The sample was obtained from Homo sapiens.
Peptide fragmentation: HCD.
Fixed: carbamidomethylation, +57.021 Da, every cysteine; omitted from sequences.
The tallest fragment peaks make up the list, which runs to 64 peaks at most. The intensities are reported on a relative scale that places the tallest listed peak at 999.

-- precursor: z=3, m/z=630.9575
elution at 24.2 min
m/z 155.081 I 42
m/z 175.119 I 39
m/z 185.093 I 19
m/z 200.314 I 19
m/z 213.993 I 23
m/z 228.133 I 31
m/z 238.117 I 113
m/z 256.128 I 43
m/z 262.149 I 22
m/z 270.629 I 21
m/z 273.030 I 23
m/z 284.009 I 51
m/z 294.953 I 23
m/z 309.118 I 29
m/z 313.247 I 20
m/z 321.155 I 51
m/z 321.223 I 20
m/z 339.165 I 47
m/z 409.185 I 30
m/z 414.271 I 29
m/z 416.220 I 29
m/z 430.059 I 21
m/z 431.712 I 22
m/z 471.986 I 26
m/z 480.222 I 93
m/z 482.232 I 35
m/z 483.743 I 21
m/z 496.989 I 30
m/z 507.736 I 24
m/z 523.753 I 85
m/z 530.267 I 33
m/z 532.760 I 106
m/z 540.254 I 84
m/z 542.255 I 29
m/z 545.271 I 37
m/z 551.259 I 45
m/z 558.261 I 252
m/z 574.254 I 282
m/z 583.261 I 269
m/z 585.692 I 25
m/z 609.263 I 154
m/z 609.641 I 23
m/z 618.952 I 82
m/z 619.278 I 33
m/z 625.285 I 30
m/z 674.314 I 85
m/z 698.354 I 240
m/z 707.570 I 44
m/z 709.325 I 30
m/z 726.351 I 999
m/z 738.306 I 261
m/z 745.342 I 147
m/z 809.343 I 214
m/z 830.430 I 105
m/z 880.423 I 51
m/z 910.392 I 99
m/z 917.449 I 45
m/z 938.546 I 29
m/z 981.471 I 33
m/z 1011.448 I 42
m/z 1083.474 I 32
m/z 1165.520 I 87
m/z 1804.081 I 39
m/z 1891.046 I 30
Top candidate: RENASPAPGTTAEEAM[Oxidation]SR
Certainty: high, 99%
Next best: nothing close
Modified residues: oxidation on M16
Elemental formula: C74H123N25O31S
Precursor mass error: -1.6 ppm
Intensity explained: 75%
Cleavages seen: 11 of 17
Protein: Large proline-rich protein BAG6 (BAG6, P46379)
Residues: 969-986
Organism: Homo sapiens
Observed mass: 1889.851 Da
Residues whose order the peaks leave open: R1-S5, P6-A7, P8-G9
Fragment matches: 155.081 [internal-PG] | 175.119 [y(1)] | 185.093 [internal-SP] | 238.117 [internal-ASP-H2O] | 256.128 [internal-ASP] | 262.149 [y(2)] | 270.629 [b(5)-H2O^2] | 409.185 [y(3)] | 431.712 [b(9)-H2O^2] | 480.222 [y(4)] | 482.232 [b(10)-H2O^2] | 530.267 [a(5)] | 532.760 [b(11)-H2O^2] | 540.254 [b(5)-H2O] | 551.259 [y(11)-CH4SO^2] | 558.261 [b(5)] | 574.254 [y(11)-H2O^2] | 583.261 [y(11)^2] | 609.263 [y(5)] | 625.285 [precursor-NH3^3] | 698.354 [a(7)] | 709.325 [b(7)-NH3] | 726.351 [b(7)] | 738.306 [y(6)] | 745.342 [y(7)-CH4SO] | 809.343 [y(7)] | 880.423 [b(9)] | 910.392 [y(8)] | 981.471 [b(10)] | 1165.520 [y(11)]